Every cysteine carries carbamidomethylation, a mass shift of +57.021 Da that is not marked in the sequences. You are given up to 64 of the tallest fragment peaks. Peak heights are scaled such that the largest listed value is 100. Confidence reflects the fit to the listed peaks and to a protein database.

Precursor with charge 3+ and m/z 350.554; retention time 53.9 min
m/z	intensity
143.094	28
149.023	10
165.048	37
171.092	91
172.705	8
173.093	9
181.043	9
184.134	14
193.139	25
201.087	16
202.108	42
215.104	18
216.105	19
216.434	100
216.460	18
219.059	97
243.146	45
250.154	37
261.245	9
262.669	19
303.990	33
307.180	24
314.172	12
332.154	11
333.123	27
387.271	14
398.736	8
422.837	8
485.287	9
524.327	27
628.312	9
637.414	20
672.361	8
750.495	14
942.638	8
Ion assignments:
387.271: y3
524.327: y4
262.669: y4²⁺
637.414: y5
750.495: y6
Best candidate: VAEIIHVIR [fairly high]
Mods: none; Chemical formula: C48H84N14O12; Calculated mass: 1048.6393 Da; Intensity explained: 11%; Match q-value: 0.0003; Source protein: Protein phosphatase 1B (ppm1na, A0A8N1Z489); Species: Danio rerio; Observed mass: 1048.640 Da

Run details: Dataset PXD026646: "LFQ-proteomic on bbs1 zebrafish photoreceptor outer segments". Sample origin: Danio rerio. Experimental condition: material: photoreceptor outer segments (retina); genotype: bbs1 knockout; time: adult, 5 months; extract: sucrose gradient enriched outer segments. Proteins were proteolysed with trypsin. Fragmentation was carried out by HCD, with Q Exactive HF as the instrument.